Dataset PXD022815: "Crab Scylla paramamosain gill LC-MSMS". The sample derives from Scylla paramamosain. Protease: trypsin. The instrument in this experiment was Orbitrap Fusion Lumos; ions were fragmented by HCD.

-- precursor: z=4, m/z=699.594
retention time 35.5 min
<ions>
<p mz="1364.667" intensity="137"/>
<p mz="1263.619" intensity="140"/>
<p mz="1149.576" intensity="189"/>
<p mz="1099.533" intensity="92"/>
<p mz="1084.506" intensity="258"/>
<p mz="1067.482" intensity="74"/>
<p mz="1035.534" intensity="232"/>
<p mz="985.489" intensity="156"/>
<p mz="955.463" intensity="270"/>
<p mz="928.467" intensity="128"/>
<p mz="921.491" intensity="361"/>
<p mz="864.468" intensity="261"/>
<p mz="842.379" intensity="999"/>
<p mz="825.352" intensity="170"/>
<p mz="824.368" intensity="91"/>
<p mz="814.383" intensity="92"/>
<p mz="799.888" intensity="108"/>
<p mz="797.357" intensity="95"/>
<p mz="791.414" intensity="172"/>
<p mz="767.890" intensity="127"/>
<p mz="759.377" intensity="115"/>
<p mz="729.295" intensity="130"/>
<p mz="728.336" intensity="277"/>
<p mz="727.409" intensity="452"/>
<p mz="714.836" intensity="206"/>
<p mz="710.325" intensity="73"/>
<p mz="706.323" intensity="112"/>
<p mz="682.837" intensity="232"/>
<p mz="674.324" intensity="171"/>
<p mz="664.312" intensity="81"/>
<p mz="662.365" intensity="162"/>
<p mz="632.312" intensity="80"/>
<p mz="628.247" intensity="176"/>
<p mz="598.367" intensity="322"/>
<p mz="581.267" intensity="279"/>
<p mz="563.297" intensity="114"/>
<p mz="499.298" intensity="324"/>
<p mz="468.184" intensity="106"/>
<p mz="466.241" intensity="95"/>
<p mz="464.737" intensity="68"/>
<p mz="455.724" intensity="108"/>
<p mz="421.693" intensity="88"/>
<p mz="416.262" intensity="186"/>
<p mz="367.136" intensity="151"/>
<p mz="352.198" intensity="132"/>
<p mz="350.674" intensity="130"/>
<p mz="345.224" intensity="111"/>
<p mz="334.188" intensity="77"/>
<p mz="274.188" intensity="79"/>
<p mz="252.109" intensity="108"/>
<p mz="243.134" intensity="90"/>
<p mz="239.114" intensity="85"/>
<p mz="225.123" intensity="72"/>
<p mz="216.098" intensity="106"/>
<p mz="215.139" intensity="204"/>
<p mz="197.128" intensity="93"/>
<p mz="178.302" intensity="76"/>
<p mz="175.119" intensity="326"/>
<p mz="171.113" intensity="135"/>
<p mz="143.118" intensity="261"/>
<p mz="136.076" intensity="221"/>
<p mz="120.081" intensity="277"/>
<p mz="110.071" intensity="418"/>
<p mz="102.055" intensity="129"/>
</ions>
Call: LTHNDFNIEIGITNNNGHEVM[Oxidation]AAVR 99%
Calculated monoisotopic mass: 2794.3457 Da
Backbone bonds with an ion: 21 of 24
From protein: Tyrosinase copper-binding domain-containing protein (O3P69_015363, A0AAW0T582)
Location: 478-502
Species: Scylla paramamosain
Observed mass: 2794.347 Da
Order not shown by the fragments: L1-T2, G11-I12
Identified fragments: immonium E at 102.055, immonium H at 110.071, immonium F at 120.081, IG-CO internal at 143.118, IG internal at 171.113, y1 at 175.119, b2-H2O at 197.128, b2 at 215.139, TN internal at 216.098, IE-H2O internal at 225.123, TH internal at 239.114, IE internal at 243.134, HN internal at 252.109, y2 at 274.188, b3-H2O at 334.188, y3 at 345.224, b3 at 352.198, HND internal at 367.136, y4 at 416.262, b7^2 at 421.693, y8^2 at 464.737, b4 at 466.241, THND internal at 468.184, y5-CH4SO at 499.298, y5 at 563.297, b5 at 581.267, y6-CH4SO at 598.367, y12-CH4SO^2 at 632.312, y6 at 662.365, y12^2 at 664.312, y13-CH4SO^2 at 682.837, y13-NH3^2 at 706.323, b6-H2O at 710.325, y13^2 at 714.836, y7-CH4SO at 727.409, b6 at 728.336, y15-CH4SO^2 at 767.890, y7 at 791.414, y15^2 at 799.888, a7 at 814.383, b7-H2O at 824.368, b7-NH3 at 825.352, b7 at 842.379, y8-CH4SO at 864.468, y9-CH4SO at 921.491, y8 at 928.467, b8 at 955.463, y9 at 985.489, y10-CH4SO at 1035.534, b9 at 1084.506, y10 at 1099.533, y11-CH4SO at 1149.576, y12-CH4SO at 1263.619, y13-CH4SO at 1364.667